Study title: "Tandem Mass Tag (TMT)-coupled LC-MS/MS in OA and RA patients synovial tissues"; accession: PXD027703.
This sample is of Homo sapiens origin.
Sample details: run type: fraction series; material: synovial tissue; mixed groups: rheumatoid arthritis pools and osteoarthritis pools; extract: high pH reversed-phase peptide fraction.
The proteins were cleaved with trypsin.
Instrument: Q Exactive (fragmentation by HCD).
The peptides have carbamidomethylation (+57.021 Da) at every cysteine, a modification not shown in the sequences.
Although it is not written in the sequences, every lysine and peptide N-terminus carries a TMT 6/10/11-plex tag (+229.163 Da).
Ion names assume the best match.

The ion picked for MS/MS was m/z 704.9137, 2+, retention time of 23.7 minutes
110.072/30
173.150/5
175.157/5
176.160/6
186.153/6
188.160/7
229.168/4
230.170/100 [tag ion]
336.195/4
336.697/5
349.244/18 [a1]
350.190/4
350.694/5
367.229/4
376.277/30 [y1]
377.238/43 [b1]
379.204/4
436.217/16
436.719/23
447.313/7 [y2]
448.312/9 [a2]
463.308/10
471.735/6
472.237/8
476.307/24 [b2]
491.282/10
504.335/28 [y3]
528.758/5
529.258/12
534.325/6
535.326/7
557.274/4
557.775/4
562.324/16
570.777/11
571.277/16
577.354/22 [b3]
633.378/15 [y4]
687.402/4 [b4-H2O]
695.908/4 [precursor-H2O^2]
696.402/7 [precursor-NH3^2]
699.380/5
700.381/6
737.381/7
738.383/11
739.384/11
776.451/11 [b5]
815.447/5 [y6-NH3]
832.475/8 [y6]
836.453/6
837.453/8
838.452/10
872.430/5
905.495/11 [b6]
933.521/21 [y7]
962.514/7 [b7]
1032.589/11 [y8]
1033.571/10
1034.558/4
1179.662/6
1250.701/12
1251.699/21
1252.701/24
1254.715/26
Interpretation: FVTQAEGAK
Estimated confidence: 99%
Modifications: only the fixed ones | Calculated monoisotopic mass: 1407.8128 Da | Precursor error: +0.1 ppm | Organism: Homo sapiens